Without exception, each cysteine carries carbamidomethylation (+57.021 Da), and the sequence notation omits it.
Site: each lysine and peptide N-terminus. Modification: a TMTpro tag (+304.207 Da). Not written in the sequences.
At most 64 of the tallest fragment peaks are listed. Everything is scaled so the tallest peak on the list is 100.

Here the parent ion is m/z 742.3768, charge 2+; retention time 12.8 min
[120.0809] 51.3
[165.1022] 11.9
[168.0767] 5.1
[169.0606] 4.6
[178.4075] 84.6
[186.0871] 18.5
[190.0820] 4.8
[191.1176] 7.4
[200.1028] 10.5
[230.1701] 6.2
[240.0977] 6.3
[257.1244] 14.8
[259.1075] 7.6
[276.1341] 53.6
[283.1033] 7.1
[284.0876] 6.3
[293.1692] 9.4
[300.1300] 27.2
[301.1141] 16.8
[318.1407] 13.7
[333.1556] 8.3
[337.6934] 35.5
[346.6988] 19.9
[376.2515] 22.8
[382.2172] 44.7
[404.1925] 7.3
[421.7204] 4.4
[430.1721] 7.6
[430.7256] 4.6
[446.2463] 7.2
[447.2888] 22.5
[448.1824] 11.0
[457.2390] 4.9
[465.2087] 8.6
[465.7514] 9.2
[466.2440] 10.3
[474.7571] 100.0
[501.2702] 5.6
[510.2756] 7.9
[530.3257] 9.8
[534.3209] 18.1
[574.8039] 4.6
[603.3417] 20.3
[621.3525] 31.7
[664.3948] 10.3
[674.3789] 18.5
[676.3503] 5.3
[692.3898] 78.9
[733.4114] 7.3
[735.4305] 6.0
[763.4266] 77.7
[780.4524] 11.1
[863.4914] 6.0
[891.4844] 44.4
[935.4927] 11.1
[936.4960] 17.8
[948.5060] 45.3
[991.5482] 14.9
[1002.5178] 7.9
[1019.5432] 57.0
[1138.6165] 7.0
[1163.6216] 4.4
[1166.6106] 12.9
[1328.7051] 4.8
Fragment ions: 190.0820 -> y2, 318.1407 -> y3, 465.2087 -> y4, 376.2515 -> b1, 447.2888 -> b2, 534.3209 -> b3, 621.3525 -> b4, 692.3898 -> b5, 763.4266 -> b6, 891.4844 -> b7, 948.5060 -> b8, 1019.5432 -> b9, 1166.6106 -> b10, 300.1300 -> y3-H2O, 301.1141 -> y3-NH3, 448.1824 -> y4-NH3, 603.3417 -> b4-H2O, 674.3789 -> b5-H2O, 1002.5178 -> b9-NH3, 664.3948 -> a5, 735.4305 -> a6, 863.4914 -> a7, 991.5482 -> a9, 1138.6165 -> a10, 186.0871 -> int QG, 200.1028 -> int AQ, 257.1244 -> int AQG, 276.1341 -> int FQ, 333.1556 -> int FQG, 404.1925 -> int QGAF, 120.0809 -> imm F
Candidate peptides:
1) AASSAAQGAFQGN (0.99)
PTMs: only the fixed ones
Formula: C56[13C]7H99N17[15N]2O22
Theoretical neutral mass: 1482.7388 Da
Explained intensity: 60%
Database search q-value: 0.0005
Species: Homo sapiens

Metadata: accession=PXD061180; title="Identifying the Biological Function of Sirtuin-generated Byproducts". Sample: Homo sapiens. The sample: strain: HCT116; material: cell lysate; extract: soluble fraction after 48-58 °C heat gradient; multiplexed treatments: water control, O-acetyl-ADP-ribose, ADP-ribose, nicotinamide, NAD, AMP (1 mM each). The digestion used trypsin. These are HCD spectra acquired on Orbitrap Fusion Lumos.